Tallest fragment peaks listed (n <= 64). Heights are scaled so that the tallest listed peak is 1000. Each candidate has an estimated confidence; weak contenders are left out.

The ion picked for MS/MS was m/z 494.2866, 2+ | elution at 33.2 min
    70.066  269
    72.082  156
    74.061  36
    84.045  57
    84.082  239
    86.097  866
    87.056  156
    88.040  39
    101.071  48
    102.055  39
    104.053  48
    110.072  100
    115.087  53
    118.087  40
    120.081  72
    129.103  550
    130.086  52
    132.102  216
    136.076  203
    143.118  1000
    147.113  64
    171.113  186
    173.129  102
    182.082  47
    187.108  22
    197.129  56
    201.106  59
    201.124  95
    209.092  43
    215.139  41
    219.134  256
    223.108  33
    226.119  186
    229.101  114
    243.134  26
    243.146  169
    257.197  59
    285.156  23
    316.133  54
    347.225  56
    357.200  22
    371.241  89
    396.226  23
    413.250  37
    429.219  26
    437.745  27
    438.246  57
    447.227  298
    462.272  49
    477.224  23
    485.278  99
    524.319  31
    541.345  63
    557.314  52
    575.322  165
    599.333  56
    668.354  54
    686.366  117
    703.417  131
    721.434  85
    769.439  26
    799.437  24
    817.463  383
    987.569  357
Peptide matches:
#1 GLNKKPMSL, 0.99
Calculated mass: 986.5583 Da; Bond coverage: 6 of 8; Species: Homo sapiens
Fragment assignments:
143.12	a2
86.10	imm. L/I
817.46	y7
987.57	parent
447.23	y4
70.07	imm. P
219.13	y2
84.08	imm. K-NH3
132.10	y1
171.11	b2
243.15	internal NK
575.32	y5
87.06	imm. N
703.42	y6
229.10	internal PM
485.28	parent-H2O++
201.12	y2-H2O
371.24	internal NKK
541.35	b5
201.11	internal PM-CO
257.20	internal KK
316.13	internal PMS
557.31	y5-H2O
104.05	imm. M
413.25	b4
524.32	b5-NH3
429.22	y4-H2O
769.44	b7
285.16	b3
396.23	b4-NH3

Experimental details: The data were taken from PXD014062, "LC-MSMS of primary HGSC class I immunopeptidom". The sample under study is from Homo sapiens. Conditions of this sample: material: ovarian tumor tissue; clinical group: high-grade serous ovarian carcinoma; extract: MHC class I immunoprecipitated peptides (W6/32). Digestion protocol: none (no protease). Acquisition was done on Q Exactive HF.